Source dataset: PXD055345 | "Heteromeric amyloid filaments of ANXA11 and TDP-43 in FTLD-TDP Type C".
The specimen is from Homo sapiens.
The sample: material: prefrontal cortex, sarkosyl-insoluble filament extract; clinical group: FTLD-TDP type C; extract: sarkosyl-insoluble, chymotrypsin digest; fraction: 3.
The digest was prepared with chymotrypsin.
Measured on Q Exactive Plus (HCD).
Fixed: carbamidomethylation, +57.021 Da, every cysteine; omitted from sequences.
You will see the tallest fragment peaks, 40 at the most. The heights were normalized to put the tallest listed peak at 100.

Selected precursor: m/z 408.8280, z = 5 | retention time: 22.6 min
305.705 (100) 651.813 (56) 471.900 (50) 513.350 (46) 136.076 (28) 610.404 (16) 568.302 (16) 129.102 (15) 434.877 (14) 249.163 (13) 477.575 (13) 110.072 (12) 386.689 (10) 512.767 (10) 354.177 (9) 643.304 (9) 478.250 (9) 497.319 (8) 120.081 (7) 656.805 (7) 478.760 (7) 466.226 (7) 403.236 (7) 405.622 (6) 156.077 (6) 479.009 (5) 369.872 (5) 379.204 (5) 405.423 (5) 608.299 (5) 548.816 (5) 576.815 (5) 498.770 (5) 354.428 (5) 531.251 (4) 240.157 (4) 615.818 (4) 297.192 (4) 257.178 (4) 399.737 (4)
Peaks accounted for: 110.072 imm H, 136.076 imm Y, 257.178 y4(2+), 297.192 y5-NH3(2+), 305.705 y5(2+), 405.423 p-NH3(5+), 405.622 p-NH3(5+) isotope, 477.575 b12(3+), 513.350 y4, 568.302 b10-NH3(2+), 576.815 b10(2+), 610.404 y5
Assignment: KSSRAEVRTHYDPPRKL [toss-up]
Observed mass: 2039.104 Da